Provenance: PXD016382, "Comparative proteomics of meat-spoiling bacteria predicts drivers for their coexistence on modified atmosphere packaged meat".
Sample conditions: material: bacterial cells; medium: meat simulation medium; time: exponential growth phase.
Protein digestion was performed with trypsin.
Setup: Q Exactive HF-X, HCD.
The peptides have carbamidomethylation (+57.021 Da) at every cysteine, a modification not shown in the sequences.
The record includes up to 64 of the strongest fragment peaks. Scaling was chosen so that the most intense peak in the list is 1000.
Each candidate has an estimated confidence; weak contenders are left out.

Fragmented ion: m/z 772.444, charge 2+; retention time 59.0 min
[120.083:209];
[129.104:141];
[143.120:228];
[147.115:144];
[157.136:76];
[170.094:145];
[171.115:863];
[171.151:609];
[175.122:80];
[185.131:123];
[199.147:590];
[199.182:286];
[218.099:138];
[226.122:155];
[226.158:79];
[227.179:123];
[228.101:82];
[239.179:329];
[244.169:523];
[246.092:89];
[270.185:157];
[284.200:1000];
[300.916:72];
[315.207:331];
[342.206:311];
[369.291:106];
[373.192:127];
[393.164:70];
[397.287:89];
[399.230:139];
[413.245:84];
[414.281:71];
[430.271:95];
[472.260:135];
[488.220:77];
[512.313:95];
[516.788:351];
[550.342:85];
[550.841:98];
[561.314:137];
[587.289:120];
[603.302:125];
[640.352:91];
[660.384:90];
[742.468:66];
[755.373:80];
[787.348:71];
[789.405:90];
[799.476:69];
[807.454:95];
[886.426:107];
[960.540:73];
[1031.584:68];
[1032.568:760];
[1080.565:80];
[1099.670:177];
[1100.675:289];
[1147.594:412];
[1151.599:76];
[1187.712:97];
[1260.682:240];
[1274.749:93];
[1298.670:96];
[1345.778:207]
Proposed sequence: VAIIDPQFVMSVPK
Confidence: near certain, 99%
Could also be: none
Modified residues: none; Chemical formula: C72H118N16O19S; Calculated mass: 1542.8480 Da; Bonds covered: 10 of 13; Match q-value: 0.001; Protein's organism: Carnobacterium maltaromaticum; Observed mass: 1542.873 Da; Residues whose order the peaks leave open: V1-A2, P6-Q7, S11-V12
Assignments: 120.083 immonium F, 129.104 y1-H2O, 143.120 a2, 147.115 y1, 157.136 AI-CO internal, 171.115 b2, 185.131 AI internal, 199.182 II-CO internal, 226.122 PQ internal, 226.158 y2-H2O, 227.179 II internal, 244.169 y2, 284.200 b3, 342.206 IID internal, 369.291 a4, 373.192 PQF internal, 397.287 b4, 413.245 y4-NH3, 430.271 y4, 472.260 PQFV internal, 488.220 DPQF internal, 512.313 b5, 516.788 y9++, 561.314 y5, 603.302 PQFVM internal, 660.384 y6, 807.454 y7, 1032.568 y9, 1147.594 y10, 1260.682 y11